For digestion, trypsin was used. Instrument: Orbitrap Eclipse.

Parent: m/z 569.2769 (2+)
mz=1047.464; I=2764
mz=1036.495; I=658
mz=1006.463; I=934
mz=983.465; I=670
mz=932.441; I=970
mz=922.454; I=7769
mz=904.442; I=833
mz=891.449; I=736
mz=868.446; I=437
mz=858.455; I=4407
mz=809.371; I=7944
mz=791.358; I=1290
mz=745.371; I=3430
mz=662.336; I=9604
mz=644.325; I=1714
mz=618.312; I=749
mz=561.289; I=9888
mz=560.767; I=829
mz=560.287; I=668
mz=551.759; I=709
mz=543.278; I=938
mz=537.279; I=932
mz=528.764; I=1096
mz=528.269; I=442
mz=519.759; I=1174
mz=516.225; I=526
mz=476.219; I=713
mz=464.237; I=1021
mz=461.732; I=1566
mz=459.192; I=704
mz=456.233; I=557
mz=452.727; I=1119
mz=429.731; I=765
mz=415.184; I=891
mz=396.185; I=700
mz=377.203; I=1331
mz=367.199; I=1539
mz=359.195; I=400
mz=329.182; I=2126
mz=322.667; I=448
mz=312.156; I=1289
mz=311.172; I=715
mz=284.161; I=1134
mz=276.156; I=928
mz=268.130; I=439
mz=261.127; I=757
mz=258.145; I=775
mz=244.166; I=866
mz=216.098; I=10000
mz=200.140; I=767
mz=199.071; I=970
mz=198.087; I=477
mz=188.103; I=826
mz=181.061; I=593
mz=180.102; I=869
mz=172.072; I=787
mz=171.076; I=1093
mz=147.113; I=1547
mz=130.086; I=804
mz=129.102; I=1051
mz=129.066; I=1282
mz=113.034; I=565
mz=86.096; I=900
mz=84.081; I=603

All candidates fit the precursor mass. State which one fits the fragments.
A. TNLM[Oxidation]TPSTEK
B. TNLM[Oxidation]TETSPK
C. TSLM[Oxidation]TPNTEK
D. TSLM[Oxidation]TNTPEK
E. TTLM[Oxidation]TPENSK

Choice A (TNLM[Oxidation]TPSTEK). How many b and y ions does each candidate match? 13 for A, 11 for B, 4 for C, 3 for D and 2 for E.

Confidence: almost certain
What each peak is: b2 216.098; y5 561.289; y6 662.336; y7 809.371; y8 922.454; y8-64 858.455; y7-64 745.371; b3 329.182; y6-18 644.325; y8(2+) 461.732; y1 147.113; y3 377.203; y7-18 791.358; b3-17 312.156; y8-18(2+) 452.727; y1-18 129.102; y4 464.237; b2-17 199.071; y5-18 543.278; parent-64(2+) 537.279; y2 276.156; imm L/I 86.096; int. PSTE 415.184; y8-18 904.442; parent-17(2+) 560.767; a2 188.103; y1-17 130.086; y2-18 258.145; y8-64(2+) 429.731; int. LM[Oxidation] 261.127; b3-18 311.172; b4 476.219; b4-17 459.192; y7-18(2+) 396.185; y9 1036.495; imm K-17 84.081; b2-18 198.087; y6-18(2+) 322.667; y3-18 359.195